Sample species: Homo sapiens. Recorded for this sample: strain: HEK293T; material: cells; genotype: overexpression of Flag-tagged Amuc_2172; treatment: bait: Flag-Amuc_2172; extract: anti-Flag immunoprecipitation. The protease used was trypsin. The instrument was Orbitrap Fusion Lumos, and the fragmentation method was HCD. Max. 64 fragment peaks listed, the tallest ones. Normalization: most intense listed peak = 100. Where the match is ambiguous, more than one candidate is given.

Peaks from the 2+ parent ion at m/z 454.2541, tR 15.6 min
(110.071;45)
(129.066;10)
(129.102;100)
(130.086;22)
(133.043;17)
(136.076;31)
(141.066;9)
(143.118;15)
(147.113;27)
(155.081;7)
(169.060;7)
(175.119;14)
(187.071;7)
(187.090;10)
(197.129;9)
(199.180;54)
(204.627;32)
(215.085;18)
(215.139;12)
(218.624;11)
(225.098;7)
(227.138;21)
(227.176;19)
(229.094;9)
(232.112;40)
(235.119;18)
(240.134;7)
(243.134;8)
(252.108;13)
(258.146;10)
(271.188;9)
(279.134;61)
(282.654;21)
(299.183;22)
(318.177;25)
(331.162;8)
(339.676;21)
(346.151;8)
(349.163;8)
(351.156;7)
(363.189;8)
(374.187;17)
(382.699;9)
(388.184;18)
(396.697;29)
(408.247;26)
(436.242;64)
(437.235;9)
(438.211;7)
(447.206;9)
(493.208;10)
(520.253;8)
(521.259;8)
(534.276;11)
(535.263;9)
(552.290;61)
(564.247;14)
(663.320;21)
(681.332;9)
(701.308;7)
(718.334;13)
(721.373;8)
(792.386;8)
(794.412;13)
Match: ILEPHNGK
Est. probability: 0.99
Mods: none
Molecular formula: C40H66N12O12
Monoisotopic mass: 906.4923 Da
Precursor mass error: +1.5 ppm
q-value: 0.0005
Source protein: Tyrosine-protein phosphatase non-receptor type 1 (PTPN1, P18031)
Location: 316-323
Taxon: Homo sapiens
Measured neutral mass: 906.494 Da
Annotated peaks:
110.071  Imm-H
129.102  y1-H2O
130.086  y1-NH3
147.113  y1
199.180  a2
227.176  b2
318.177  y3
349.163  int(PHN)
438.211  y4-NH3
535.263  y5-NH3
552.290  y5
663.320  y6-H2O
681.332  y6
794.412  y7